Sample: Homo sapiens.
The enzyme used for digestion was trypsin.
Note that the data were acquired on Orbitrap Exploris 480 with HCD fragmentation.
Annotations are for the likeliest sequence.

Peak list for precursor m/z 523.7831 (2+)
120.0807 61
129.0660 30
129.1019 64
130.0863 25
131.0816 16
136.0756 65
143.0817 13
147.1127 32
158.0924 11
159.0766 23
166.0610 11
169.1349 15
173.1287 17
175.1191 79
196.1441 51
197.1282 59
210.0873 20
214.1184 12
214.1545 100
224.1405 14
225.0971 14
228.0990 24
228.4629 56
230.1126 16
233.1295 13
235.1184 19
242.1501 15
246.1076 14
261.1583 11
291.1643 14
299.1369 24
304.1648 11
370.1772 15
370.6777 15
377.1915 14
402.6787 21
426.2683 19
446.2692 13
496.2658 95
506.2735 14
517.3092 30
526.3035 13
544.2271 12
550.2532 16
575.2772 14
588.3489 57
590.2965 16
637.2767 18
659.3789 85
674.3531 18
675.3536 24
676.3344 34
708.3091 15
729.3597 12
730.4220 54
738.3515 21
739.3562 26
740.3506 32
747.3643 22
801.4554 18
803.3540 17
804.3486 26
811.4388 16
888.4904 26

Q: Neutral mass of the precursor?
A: 1045.552 Da. Working: subtract the proton mass 1.00728 from the m/z, then multiply by 2.

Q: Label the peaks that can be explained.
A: 175.1191 [y1 +R] | 446.2692 [y4 +ALS] | 517.3092 [y5 +A] | 588.3489 [y6 +A] | 659.3789 [y7 +A] | 730.4220 [y8 +A] | 801.4554 [y9 +A] | 888.4904 [y10 +S] | 159.0766 [b2 +AS] | 246.1076 [b3 +S] | 158.0924 [y1-NH3] | 228.0990 [b3-H2O] | 299.1369 [b4-H2O] | 370.1772 [b5-H2O] | 131.0816 [a2] | 214.1184 [int(AAA)] | 230.1126 [int(SAA)]

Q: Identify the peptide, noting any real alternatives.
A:
1) ASSAAAAAALSR | high